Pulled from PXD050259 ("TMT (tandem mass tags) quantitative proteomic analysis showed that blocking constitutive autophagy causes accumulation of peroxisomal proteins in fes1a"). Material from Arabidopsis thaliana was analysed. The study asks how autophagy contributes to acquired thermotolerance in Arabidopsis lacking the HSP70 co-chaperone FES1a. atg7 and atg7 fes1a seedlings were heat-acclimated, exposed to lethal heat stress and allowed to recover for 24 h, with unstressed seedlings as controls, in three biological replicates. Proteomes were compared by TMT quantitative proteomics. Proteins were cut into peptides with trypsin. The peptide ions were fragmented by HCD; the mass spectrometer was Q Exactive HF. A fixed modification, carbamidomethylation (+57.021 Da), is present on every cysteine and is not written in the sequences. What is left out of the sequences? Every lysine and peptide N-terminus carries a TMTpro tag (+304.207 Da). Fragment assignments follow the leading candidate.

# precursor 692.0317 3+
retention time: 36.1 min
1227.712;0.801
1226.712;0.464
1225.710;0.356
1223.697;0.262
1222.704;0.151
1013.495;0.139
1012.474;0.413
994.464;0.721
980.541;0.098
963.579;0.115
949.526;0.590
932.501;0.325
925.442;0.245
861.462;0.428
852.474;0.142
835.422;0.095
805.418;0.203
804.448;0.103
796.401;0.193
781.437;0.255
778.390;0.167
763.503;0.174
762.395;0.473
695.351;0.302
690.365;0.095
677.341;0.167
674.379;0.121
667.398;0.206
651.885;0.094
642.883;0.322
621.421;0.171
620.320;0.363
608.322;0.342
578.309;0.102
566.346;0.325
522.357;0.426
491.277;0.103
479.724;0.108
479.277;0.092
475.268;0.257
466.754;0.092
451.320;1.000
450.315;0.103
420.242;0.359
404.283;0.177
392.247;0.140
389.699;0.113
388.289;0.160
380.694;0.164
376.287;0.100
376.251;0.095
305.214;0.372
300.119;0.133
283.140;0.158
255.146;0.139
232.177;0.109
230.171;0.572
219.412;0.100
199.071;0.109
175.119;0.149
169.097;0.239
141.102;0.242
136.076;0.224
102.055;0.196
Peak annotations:
* 451.320 = y1
* 994.464 = b7-H2O
* 949.526 = y6
* 1012.474 = b7
* 305.214 = whole tag
* 608.322 = b3
* 566.346 = y2
* 932.501 = y6-NH3
* 695.351 = b4
* 475.268 = y6^2
* 781.437 = y4
* 925.442 = b6
* 667.398 = y3
* 102.055 = Imm-E
* 796.401 = b5
* 677.341 = b4-H2O
* 778.390 = b5-H2O
* 283.140 = internal PAN
* 852.474 = y5
* 392.247 = b1
* 690.365 = y10^2
* 479.277 = b2
* 466.754 = y6-NH3^2
Rank 1: SSESTESIPANTDK
How sure: firm
Modifications: only the fixed ones
Calculated monoisotopic mass: 2073.0723 Da
Intensity explained: 43%
Measured neutral mass: 2073.073 Da